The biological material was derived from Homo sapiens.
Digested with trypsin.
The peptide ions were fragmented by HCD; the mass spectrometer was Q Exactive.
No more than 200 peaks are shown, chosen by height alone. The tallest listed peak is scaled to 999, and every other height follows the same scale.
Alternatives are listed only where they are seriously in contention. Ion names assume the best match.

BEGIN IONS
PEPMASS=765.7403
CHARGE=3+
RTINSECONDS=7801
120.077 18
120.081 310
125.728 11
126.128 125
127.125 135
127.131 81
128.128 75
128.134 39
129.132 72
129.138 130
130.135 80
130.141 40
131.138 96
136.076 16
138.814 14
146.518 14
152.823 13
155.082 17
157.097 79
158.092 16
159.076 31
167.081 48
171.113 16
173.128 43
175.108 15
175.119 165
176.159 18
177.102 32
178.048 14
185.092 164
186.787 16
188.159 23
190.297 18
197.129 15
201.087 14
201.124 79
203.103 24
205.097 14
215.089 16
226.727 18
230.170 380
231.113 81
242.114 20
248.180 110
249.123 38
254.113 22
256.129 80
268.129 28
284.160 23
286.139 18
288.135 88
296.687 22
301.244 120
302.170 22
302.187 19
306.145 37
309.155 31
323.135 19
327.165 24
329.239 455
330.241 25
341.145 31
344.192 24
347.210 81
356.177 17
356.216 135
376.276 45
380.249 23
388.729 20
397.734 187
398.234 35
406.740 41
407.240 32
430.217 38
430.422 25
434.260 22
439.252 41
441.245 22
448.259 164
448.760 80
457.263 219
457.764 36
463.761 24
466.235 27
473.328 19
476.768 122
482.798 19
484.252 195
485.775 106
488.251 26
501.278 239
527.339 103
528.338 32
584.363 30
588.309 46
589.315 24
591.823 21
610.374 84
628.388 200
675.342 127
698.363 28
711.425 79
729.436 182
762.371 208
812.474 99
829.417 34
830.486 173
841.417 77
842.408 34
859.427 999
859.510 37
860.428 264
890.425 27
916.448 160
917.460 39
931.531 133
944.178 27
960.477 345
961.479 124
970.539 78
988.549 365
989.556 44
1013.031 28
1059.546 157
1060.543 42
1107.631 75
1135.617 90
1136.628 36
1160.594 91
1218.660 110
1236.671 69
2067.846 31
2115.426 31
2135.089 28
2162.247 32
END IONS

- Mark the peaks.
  {"175.119": "y1", "501.278": "y5", "588.309": "y6", "675.342": "y7", "762.371": "y8", "859.427": "y9", "430.217": "y9^2", "960.477": "y10", "1059.546": "y11", "1160.594": "y12", "329.239": "b1", "527.339": "b3", "628.388": "b4", "729.436": "b5", "830.486": "b6", "931.531": "b7", "988.549": "b8", "1135.617": "b9", "1236.671": "b10", "158.092": "y1-NH3", "484.252": "y5-NH3", "841.417": "y9-H2O", "842.408": "y9-NH3", "610.374": "b4-H2O", "711.425": "b5-H2O", "812.474": "b6-H2O", "970.539": "b8-H2O", "1218.660": "b10-H2O", "301.244": "a1", "1107.631": "a9", "155.082": "internal PG", "157.097": "internal PS-CO", "159.076": "internal TG", "167.081": "internal PS-H2O", "173.128": "internal TV-CO", "175.108": "internal TT-CO", "177.102": "internal GF-CO", "185.092": "internal PS", "201.124": "internal TV", "203.103": "internal TT", "205.097": "internal GF", "231.113": "internal FT-H2O", "242.114": "internal SPG", "249.123": "internal FT", "256.129": "internal PGT", "268.129": "internal TPS-H2O", "284.160": "internal TVT-H2O", "286.139": "internal TPS", "288.135": "internal TGF-H2O", "302.170": "internal TVT", "306.145": "internal TGF", "327.165": "internal PGTA", "120.081": "imm(F)", "230.170": "whole tag", "126.128": "reporter ion", "127.125": "reporter ion", "127.131": "reporter ion", "128.128": "reporter ion", "128.134": "reporter ion", "129.132": "reporter ion", "129.138": "reporter ion", "130.135": "reporter ion", "130.141": "reporter ion", "131.138": "reporter ion", "330.241": "b1 iso1", "528.338": "b3 iso1", "589.315": "y6 iso1", "860.428": "y9 iso1", "961.479": "y10 iso1", "989.556": "b8 iso1", "1060.543": "y11 iso1", "1136.628": "b9 iso1"}

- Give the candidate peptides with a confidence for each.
  [TMT6plex]-VPTTTTTGFTVTPSSSPGTAR
Assignment confidence: 0.99